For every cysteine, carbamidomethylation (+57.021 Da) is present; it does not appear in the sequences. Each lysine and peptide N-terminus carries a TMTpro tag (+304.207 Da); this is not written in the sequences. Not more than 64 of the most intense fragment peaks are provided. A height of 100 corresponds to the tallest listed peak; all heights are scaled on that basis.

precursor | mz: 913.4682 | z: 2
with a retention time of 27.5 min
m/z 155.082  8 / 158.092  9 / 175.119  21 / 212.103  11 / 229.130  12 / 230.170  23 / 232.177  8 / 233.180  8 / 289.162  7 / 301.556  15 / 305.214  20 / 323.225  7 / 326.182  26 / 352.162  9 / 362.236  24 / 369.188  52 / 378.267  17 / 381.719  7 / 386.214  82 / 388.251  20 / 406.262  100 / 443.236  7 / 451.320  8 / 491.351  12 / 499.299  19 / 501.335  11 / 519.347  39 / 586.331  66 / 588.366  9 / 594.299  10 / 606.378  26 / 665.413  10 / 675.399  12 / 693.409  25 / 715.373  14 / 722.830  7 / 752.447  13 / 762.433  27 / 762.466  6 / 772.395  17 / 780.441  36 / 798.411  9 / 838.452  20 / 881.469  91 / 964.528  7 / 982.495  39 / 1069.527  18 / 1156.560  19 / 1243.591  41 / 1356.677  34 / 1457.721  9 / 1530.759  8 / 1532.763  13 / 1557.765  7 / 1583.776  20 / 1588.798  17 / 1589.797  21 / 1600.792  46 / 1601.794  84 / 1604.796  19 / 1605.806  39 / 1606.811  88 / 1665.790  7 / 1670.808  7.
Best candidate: TISSSPSM(ox)ESLPGGR
Chance of being right: 99%
Matched intensity: 59% | Cleavages seen: 12 of 14 | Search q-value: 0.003 | Observed mass: 1824.922 Da | Order not shown by the fragments: P6-S7
Interpreted peaks:
m/z 175.12: y1
m/z 289.16: y3
m/z 386.21: y4
m/z 499.30: y5
m/z 586.33: y6
m/z 715.37: y7
m/z 406.26: b1
m/z 519.35: b2
m/z 606.38: b3
m/z 693.41: b4
m/z 780.44: b5
m/z 964.53: b7
m/z 158.09: y1-NH3
m/z 369.19: y4-NH3
m/z 798.41: y8-CH4SO
m/z 982.50: y10-CH4SO
m/z 1069.53: y11-CH4SO
m/z 1156.56: y12-CH4SO
m/z 1243.59: y13-CH4SO
m/z 1356.68: y14-CH4SO
m/z 501.34: b2-H2O
m/z 588.37: b3-H2O
m/z 675.40: b4-H2O
m/z 762.43: b5-H2O
m/z 378.27: a1
m/z 491.35: a2
m/z 665.41: a4
m/z 752.45: a5
m/z 881.47: p-CH4SO^2+
m/z 212.10: PGG internal
m/z 305.21: tag ion

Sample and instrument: Organism: Rattus norvegicus. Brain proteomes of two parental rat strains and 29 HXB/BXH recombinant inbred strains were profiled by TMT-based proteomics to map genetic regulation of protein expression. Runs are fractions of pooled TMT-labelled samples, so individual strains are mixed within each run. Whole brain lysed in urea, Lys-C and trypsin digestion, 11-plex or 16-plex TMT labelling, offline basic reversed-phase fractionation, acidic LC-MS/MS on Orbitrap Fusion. Recorded for this sample: material: whole brain. Enzyme: trypsin. Spectra from Orbitrap Fusion, fragmentation method HCD.